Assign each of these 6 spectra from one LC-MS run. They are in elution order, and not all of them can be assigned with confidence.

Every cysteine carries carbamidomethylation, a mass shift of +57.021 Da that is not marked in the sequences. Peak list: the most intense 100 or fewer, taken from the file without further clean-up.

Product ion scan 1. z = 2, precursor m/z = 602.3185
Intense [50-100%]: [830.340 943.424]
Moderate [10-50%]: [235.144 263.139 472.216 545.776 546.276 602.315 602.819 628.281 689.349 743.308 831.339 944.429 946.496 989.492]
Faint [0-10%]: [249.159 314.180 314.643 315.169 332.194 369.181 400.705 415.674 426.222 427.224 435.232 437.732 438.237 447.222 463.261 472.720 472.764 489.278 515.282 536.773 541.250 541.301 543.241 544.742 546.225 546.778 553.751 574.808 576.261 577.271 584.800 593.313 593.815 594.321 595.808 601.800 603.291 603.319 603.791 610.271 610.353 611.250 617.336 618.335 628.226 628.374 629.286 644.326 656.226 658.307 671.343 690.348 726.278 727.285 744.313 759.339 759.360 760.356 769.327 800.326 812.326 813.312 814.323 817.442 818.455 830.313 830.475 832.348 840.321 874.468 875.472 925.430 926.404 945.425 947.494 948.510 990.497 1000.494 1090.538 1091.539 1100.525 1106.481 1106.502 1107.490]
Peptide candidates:
- LTDGKLEDQGK [very high, 99%]
PTMs: none | Calculated monoisotopic mass: 1202.6143 Da | Precursor error: +6.8 ppm | Neutral mass: 1202.622 Da
What each peak is: 314.180 [y3-H2O+] | 315.169 [y3-NH3+] | 332.194 [y3+] | 369.181 [b4-H2O+] | 400.705 [y7-NH3++] | 437.732 [y8++] | 438.237 [y8++ M+1] | 447.222 [y4+] | 515.282 [b5+] | 536.773 [y10-H2O++] | 545.776 [y10++] | 546.276 [y10++ M+1] | 546.778 [y10++ M+2] | 576.261 [y5+] | 593.313 [p-H2O++] | 593.815 [p-H2O++ M+1] | 594.321 [p-H2O++ M+2] | 602.315 [p++] | 602.819 [p++ M+1] | 603.319 [p++ M+2] | 610.353 [b6-H2O+] | 628.374 [b6+] | 671.343 [y6-H2O+] | 689.349 [y6+] | 690.348 [y6+ M+1] | 817.442 [y7+] | 874.468 [y8+] | 875.472 [y8+ M+1] | 989.492 [y9+] | 990.497 [y9+ M+1] | 1000.494 [b9+] | 1090.538 [y10+] | 1091.539 [y10+ M+1]

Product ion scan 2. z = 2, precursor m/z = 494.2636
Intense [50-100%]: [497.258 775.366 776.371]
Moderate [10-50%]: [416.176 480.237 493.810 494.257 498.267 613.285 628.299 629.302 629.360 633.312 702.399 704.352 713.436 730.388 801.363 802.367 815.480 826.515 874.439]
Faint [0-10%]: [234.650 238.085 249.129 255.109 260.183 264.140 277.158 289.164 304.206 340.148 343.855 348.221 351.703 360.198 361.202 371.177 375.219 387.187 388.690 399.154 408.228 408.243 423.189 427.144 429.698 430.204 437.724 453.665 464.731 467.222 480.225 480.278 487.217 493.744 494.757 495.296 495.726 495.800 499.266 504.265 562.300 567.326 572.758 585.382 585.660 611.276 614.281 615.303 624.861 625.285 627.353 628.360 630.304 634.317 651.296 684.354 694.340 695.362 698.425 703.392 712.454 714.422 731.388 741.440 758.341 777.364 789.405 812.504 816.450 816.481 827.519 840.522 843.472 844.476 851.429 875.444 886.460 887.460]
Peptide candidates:
- IVFMHANR [high, 90%]
PTMs: none | Calculated monoisotopic mass: 986.5120 Da | Precursor error: +0.6 ppm | Neutral mass: 986.513 Da
What each peak is: 249.129 [y4++] | 289.164 [y2+] | 360.198 [y3+] | 416.176 [int. FMH] | 437.724 [y7++] | 480.237 [y4-NH3+] | 497.258 [y4+] | 611.276 [y5-NH3+] | 628.299 [y5+] | 629.302 [y5+ M+1] | 630.304 [y5+ M+2] | 758.341 [y6-NH3+] | 775.366 [y6+] | 776.371 [y6+ M+1] | 874.439 [y7+] | 875.444 [y7+ M+1]

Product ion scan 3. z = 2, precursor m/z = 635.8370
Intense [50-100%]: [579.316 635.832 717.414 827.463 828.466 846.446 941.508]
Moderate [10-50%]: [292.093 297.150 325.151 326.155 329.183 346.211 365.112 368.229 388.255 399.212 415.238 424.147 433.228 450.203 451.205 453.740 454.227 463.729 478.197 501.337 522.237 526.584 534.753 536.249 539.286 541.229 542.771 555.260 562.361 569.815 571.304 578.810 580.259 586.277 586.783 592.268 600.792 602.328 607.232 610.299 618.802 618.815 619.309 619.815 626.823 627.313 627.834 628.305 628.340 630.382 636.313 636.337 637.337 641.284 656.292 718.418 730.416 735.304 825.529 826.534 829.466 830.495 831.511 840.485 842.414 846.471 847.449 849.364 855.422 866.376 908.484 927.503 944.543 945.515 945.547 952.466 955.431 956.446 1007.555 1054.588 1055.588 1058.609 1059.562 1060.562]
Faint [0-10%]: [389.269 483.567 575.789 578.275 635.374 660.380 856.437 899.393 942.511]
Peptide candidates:
- NPDNLSEIIQK [very high, 99%]
PTMs: none | Calculated monoisotopic mass: 1269.6565 Da | Precursor error: +2.3 ppm | Neutral mass: 1269.659 Da
What each peak is: 388.255 [y3+] | 424.147 [b4-NH3+] | 501.337 [y4+] | 536.249 [b5-H2O+] | 569.815 [y10-H2O++] | 578.810 [y10++] | 626.823 [p-H2O++] | 627.313 [p-NH3++] | 630.382 [y5+] | 635.832 [p++] | 636.337 [p++ M+1] | 641.284 [b6+] | 717.414 [y6+] | 718.418 [y6+ M+1] | 830.495 [y7+] | 866.376 [b8-NH3+] | 927.503 [y8-NH3+] | 944.543 [y8+] | 945.547 [y8+ M+1] | 1059.562 [y9+] | 1060.562 [y9+ M+1]

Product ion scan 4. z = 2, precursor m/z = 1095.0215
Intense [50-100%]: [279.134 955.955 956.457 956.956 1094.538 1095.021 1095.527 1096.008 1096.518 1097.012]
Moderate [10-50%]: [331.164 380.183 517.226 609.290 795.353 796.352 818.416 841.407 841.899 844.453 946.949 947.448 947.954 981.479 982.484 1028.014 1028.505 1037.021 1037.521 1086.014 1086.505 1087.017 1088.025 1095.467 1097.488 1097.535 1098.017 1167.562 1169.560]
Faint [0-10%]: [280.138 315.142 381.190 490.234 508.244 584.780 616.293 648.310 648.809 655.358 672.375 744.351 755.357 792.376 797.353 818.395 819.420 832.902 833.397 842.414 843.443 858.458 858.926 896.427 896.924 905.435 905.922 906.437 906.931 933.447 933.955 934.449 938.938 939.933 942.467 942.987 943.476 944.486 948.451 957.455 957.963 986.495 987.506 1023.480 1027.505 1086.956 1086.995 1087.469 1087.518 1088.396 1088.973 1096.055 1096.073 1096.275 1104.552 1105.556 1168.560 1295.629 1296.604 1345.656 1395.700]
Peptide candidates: none found
Neutral mass: 2188.028 Da

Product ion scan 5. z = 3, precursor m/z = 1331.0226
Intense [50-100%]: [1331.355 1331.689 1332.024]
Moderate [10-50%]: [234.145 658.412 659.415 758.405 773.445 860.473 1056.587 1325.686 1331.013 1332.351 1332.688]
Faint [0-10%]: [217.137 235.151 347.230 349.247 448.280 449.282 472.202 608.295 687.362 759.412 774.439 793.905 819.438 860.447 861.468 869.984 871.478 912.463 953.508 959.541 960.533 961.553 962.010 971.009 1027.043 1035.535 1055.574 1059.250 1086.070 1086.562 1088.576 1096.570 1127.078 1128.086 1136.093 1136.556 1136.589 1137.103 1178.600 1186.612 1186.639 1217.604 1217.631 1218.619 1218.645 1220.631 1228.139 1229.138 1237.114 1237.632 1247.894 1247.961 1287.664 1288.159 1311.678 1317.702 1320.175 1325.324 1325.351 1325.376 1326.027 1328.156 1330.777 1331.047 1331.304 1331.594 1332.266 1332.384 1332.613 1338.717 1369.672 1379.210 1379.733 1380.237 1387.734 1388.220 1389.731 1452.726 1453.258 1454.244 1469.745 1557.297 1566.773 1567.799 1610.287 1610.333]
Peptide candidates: unidentified
Neutral mass: 3990.046 Da

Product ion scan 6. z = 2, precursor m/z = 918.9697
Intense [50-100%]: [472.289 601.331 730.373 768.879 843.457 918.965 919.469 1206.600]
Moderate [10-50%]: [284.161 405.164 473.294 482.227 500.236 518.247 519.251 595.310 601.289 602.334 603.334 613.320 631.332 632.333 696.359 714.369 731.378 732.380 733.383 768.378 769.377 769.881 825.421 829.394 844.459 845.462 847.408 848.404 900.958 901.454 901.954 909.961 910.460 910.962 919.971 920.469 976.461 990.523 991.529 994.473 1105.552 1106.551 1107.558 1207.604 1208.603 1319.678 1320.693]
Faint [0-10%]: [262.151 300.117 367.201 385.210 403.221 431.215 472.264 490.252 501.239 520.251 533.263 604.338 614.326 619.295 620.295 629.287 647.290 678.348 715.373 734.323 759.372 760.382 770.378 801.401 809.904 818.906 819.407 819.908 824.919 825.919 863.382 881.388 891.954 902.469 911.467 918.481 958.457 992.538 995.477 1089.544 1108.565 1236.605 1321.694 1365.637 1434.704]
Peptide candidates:
- TTSIDIVEKFANDIDR [low, 45%]
Neutral mass: 1835.925 Da
What each peak is: 385.210 [b4-H2O+] | 403.221 [b4+] | 490.252 [a5+] | 500.236 [b5-H2O+] | 501.239 [b5-H2O+ M+1] | 518.247 [b5+] | 519.251 [b5+ M+1] | 520.251 [b5+ M+2] | 603.334 [a6+] | 604.338 [a6+ M+1] | 613.320 [b6-H2O+] | 614.326 [b6-H2O+ M+1] | 631.332 [b6+] | 632.333 [b6+ M+1] | 909.961 [p-H2O++] | 910.460 [p-H2O++ M+1] | 910.962 [p-H2O++ M+2] | 911.467 [p-H2O++ M+3] | 1089.544 [y9-H2O+] | 1206.600 [y10+] | 1207.604 [y10+ M+1] | 1208.603 [y10+ M+2] | 1319.678 [b12+] | 1320.693 [b12+ M+1] | 1321.694 [b12+ M+2] | 1434.704 [b13+]

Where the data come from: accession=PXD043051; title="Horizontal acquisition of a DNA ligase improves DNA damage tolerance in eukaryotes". The sample is from Adineta vaga. Conditions of this sample: material: whole animal soluble protein extract. Protease for the digest: trypsin. The data come from timsTOF Pro.